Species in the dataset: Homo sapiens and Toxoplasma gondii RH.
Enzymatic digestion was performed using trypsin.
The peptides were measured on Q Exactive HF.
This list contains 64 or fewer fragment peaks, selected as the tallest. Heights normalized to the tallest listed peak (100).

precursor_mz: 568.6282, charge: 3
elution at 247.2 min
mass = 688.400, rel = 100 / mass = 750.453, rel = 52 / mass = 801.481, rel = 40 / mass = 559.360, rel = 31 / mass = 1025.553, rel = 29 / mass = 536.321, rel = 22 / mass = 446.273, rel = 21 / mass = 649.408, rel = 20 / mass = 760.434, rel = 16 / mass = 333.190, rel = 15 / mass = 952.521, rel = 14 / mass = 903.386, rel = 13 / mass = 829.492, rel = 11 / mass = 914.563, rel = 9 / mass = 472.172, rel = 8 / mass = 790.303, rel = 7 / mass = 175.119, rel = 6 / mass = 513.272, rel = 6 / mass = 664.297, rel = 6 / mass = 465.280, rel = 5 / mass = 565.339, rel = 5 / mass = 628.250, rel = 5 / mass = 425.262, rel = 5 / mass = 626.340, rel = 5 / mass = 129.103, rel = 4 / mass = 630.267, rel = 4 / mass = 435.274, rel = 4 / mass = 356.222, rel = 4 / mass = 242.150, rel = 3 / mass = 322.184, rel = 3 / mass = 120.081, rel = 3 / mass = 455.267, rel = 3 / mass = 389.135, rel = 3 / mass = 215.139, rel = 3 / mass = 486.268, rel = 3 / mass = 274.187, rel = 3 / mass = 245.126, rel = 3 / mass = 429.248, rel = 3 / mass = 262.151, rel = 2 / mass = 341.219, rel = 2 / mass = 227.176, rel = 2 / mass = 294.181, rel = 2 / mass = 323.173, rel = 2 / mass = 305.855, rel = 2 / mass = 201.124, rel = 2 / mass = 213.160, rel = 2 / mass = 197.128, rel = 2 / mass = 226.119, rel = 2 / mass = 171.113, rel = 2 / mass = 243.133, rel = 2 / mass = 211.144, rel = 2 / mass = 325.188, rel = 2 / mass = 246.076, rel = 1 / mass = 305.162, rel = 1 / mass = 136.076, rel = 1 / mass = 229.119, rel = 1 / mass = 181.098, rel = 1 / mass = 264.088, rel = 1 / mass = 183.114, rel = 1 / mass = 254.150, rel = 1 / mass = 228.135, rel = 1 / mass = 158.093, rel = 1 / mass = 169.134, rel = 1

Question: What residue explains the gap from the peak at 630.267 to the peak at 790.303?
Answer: Delta = 160.036; match: cysteine (C) with carbamidomethylation (residue mass 160.031).

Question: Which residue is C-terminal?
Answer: Arginine (R)

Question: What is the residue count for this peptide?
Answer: Its length is 16 residues.

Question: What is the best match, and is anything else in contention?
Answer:
1) GVGTDEAC(+57.02)LIEILASR (confidence 99%)

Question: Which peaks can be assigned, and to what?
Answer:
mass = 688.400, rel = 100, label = y6 / mass = 750.453, rel = 52, label = ? / mass = 801.481, rel = 40, label = y7 / mass = 559.360, rel = 31, label = y5 / mass = 1025.553, rel = 29, label = ? / mass = 536.321, rel = 22, label = ? / mass = 446.273, rel = 21, label = y4 / mass = 649.408, rel = 20, label = ? / mass = 760.434, rel = 16, label = ? / mass = 333.190, rel = 15, label = y3 / mass = 952.521, rel = 14, label = ? / mass = 903.386, rel = 13, label = b9 / mass = 829.492, rel = 11, label = ? / mass = 914.563, rel = 9, label = y8 / mass = 472.172, rel = 8, label = ? / mass = 790.303, rel = 7, label = b8 / mass = 175.119, rel = 6, label = y1 / mass = 513.272, rel = 6, label = ? / mass = 664.297, rel = 6, label = ? / mass = 465.280, rel = 5, label = ? / mass = 565.339, rel = 5, label = ? / mass = 628.250, rel = 5, label = ? / mass = 425.262, rel = 5, label = ? / mass = 626.340, rel = 5, label = ? / mass = 129.103, rel = 4, label = a2 / mass = 630.267, rel = 4, label = b7 / mass = 435.274, rel = 4, label = ? / mass = 356.222, rel = 4, label = internal LIE / mass = 242.150, rel = 3, label = ? / mass = 322.184, rel = 3, label = ? / mass = 120.081, rel = 3, label = ? / mass = 455.267, rel = 3, label = ? / mass = 389.135, rel = 3, label = ? / mass = 215.139, rel = 3, label = internal IE-CO / mass = 486.268, rel = 3, label = ? / mass = 274.187, rel = 3, label = ? / mass = 245.126, rel = 3, label = y2-NH3 / mass = 429.248, rel = 3, label = y4-NH3 / mass = 262.151, rel = 2, label = y2 / mass = 341.219, rel = 2, label = ? / mass = 227.176, rel = 2, label = internal LI / mass = 294.181, rel = 2, label = ? / mass = 323.173, rel = 2, label = ? / mass = 305.855, rel = 2, label = ? / mass = 201.124, rel = 2, label = ? / mass = 213.160, rel = 2, label = ? / mass = 197.128, rel = 2, label = ? / mass = 226.119, rel = 2, label = ? / mass = 171.113, rel = 2, label = ? / mass = 243.133, rel = 2, label = internal IE / mass = 211.144, rel = 2, label = ? / mass = 325.188, rel = 2, label = ? / mass = 246.076, rel = 1, label = ? / mass = 305.162, rel = 1, label = ? / mass = 136.076, rel = 1, label = ? / mass = 229.119, rel = 1, label = ? / mass = 181.098, rel = 1, label = ? / mass = 264.088, rel = 1, label = ? / mass = 183.114, rel = 1, label = ? / mass = 254.150, rel = 1, label = ? / mass = 228.135, rel = 1, label = ? / mass = 158.093, rel = 1, label = y1-NH3 / mass = 169.134, rel = 1, label = ?